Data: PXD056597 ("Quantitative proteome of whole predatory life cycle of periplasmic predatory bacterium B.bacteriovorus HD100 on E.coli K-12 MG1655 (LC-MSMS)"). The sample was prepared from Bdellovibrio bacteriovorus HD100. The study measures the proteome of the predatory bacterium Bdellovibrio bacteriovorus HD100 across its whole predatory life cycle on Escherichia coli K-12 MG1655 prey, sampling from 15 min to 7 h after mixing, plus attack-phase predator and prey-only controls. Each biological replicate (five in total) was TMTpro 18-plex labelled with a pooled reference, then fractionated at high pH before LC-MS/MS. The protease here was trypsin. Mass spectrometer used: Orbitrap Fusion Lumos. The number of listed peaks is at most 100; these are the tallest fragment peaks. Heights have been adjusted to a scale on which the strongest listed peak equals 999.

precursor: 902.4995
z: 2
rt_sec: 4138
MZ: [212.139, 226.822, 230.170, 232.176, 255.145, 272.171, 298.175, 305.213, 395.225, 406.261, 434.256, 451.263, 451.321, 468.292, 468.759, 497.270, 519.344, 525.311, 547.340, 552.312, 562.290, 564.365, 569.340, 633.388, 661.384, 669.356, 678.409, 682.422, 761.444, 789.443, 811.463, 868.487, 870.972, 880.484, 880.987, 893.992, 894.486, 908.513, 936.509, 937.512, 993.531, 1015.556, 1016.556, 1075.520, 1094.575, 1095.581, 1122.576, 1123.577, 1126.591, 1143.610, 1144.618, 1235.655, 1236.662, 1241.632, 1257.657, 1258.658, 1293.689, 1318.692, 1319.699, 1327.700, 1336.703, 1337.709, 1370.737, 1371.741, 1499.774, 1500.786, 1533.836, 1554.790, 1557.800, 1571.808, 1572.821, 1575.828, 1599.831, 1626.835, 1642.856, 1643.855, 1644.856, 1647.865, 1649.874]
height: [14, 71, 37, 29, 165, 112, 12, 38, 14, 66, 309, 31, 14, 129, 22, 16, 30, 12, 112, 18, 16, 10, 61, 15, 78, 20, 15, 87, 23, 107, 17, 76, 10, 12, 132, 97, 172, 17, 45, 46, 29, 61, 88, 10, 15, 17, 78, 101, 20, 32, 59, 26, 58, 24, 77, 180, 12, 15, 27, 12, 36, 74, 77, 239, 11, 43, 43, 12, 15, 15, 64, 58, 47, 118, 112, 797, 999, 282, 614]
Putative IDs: {"(+304.21)-EINQFGEITPVPR": "99%"}
Chemical formula: C75[13C]7H131N19[15N]2O24 | Error: -0.4 ppm | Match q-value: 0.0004 | Measured neutral mass: 1802.984 Da | Residues the ladder does not order: P10-V11, P12-R13
Explained peaks: y2-NH3 255.145 | y2 272.171 | internal TPV 298.175 | intact tag 305.213 | a1 406.261 | b1 434.256 | y4-NH3 451.263 | y4 468.292 | a2 519.344 | b2 547.340 | y5-NH3 552.312 | y5 569.340 | a3 633.388 | b3 661.384 | y6 682.422 | a4 761.444 | b4 789.443 | y7 811.463 | y8 868.487 | prec-NH3++ 893.992 | prec-NH3++ M+1 894.486 | a5 908.513 | b5 936.509 | b5 M+1 937.512 | b6 993.531 | y9 1015.556 | a7 1094.575 | a7 M+1 1095.581 | b7 1122.576 | b7 M+1 1123.577 | y10-NH3 1126.591 | y10 1143.610 | b8 1235.655 | y11 1257.657 | b9-H2O 1318.692 | b9 1336.703 | y12 1370.737